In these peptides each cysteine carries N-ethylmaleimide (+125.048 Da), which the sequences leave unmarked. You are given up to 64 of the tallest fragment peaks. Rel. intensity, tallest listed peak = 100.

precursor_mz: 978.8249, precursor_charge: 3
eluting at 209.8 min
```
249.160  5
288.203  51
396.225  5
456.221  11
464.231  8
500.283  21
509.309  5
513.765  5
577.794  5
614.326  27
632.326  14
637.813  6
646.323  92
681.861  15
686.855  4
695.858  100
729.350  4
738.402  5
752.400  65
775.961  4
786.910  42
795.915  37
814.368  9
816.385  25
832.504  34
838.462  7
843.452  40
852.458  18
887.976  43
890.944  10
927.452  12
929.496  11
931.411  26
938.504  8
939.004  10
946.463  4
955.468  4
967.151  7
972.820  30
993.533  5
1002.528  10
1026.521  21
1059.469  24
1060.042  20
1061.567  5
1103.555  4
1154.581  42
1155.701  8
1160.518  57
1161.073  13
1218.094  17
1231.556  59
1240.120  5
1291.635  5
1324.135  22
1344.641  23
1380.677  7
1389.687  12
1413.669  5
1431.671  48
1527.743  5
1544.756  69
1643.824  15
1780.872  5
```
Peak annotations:
- b12²⁺, 695.858
- b11²⁺, 646.323
- y14, 1544.756
- b13²⁺, 752.400
- y11, 1231.556
- y10, 1160.518
- y2, 288.203
- y13, 1431.671
- b16²⁺, 887.976
- b14-H2O²⁺, 786.910
- b10, 1154.581
- b15-H2O²⁺, 843.452
- b14²⁺, 795.915
- p-H2O³⁺, 972.820
- y5, 614.326
- y8, 931.411
- y7, 816.385
- y9, 1059.469
- y12, 1344.641
- b24²⁺, 1324.135
- y4, 500.283
- b9, 1026.521
- b19²⁺, 1060.042
- b15²⁺, 852.458
- b22²⁺, 1218.094
- y15, 1643.824
- b21²⁺, 1161.073
- b8, 927.452
- y25²⁺, 1389.687
- b4, 456.221
- b17-H2O²⁺, 929.496
- b18²⁺, 1002.528
- y16²⁺, 890.944
- b17²⁺ isotope, 939.004
- b7, 814.368
- b8²⁺, 464.231
- b17²⁺, 938.504
- b25²⁺, 1380.677
- b11-NH3²⁺, 637.813
- b9²⁺, 513.765
- b11, 1291.635
- y16, 1780.872
- b18-H2O²⁺, 993.533
- y13-H2O, 1413.669
- b10²⁺, 577.794
- y14-NH3, 1527.743
- y22²⁺, 1240.120
- y6, 729.350
- y17-NH3²⁺, 946.463
- b20²⁺, 1103.555
- b12-H2O²⁺, 686.855
Best candidate: RPSDTQELVQHVLSLATQDSDNPDLR
Estimated confidence: almost certain, 99%
PTMs: none
Formula: C122H200N38O46
Calculated mass: 2933.4479 Da
Intensity explained: 91%
Protein: AP complex subunit beta (AP-1-2beta, Q24253)
Location: 496-521
Order not shown by the fragments: P2-D4, T5-E7, P23-D24

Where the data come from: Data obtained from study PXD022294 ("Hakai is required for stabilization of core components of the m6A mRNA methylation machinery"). The sample is from Drosophila melanogaster. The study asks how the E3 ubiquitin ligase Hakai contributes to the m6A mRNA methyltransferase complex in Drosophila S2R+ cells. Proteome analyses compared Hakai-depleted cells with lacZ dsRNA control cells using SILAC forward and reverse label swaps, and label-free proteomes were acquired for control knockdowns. The sample: strain: S2R+; material: cells; genotype: control knockdown (lacZ dsRNA). Cleavage enzyme: trypsin. Fragmentation by HCD; spectra measured on Q Exactive Plus.